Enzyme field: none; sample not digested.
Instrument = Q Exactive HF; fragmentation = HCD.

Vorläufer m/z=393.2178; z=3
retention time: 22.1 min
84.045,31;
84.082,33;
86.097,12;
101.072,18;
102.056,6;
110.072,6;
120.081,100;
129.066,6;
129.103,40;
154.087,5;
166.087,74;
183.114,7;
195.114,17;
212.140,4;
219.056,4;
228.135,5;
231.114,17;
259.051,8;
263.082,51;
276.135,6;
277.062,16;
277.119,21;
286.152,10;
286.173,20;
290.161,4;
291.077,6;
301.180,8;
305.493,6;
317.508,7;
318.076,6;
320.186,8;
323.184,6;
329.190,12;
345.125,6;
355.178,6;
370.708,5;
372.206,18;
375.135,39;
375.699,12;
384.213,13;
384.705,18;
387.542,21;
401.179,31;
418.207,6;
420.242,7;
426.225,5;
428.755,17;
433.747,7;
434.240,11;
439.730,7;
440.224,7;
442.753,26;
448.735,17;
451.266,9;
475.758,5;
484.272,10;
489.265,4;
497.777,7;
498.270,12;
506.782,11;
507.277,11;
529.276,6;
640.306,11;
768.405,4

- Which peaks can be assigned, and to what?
  166.087 y1 | 286.152 b2 | 401.179 b3 | 529.276 b4 | 329.190 b5(2+) | 442.753 b7(2+) | 506.782 b8(2+) | 276.135 y2-18 | 277.119 y2-17 | 320.186 b5-18(2+) | 768.405 b6-17 | 384.213 b6-18(2+) | 384.705 b6-17(2+) | 433.747 b7-18(2+) | 434.240 b7-17(2+) | 497.777 b8-18(2+) | 498.270 b8-17(2+) | 387.542 precursor-17(3+) | 228.135 internal QV | 84.045 immonium E-18 | 84.082 immonium K-17 | 101.072 immonium Q | 102.056 immonium E | 120.081 immonium F

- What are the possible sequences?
  REDKKQVQF - secure, 99%

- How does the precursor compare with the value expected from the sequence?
  Calculated m/z: 393.2157; error: +5.5 ppm.